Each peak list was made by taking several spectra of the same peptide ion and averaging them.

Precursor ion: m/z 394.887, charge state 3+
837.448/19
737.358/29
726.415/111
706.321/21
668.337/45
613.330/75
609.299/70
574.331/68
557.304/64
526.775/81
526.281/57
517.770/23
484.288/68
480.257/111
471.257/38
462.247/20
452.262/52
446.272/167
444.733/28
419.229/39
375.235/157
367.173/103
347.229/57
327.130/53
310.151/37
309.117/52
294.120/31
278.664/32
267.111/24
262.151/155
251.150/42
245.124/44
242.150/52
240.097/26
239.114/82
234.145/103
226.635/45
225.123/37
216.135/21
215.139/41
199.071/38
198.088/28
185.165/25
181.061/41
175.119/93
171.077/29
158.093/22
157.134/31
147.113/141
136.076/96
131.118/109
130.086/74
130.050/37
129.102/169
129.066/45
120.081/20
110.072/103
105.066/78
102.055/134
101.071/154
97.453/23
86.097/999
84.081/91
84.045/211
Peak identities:
84.045: immonium E-H2O
84.081: immonium K-NH3
86.097: immonium L/I
101.071: immonium Q
102.055: immonium E
110.072: immonium H
129.102: y1-H2O+
130.086: y1-NH3+
147.113: y1+
216.135: y2-H2O+
225.123: b2-NH3+
234.145: y2+
239.114: int(EH-CO)
242.150: b2+
251.150: int(HL)
267.111: int(EH)
347.229: y3+
419.229: y7-NH3++
462.247: y8-H2O++
471.257: y8++
484.288: y4+
526.281: y9-H2O++
526.775: y9-NH3++
613.330: y5+
726.415: y6+
837.448: y7-NH3+
Proposed peptide: IQSQLEHLSK
Probability: 0.99
Mods: none
Matched intensity: 58%
Backbone bonds with an ion: 7 of 9
Source protein: HTH-type transcriptional regulator HexR (hexR, P46118)
Order not shown by the fragments: I1-Q2, S3-Q4

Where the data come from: The sample comes from Escherichia coli. For these spectra the fragmentation method was HCD.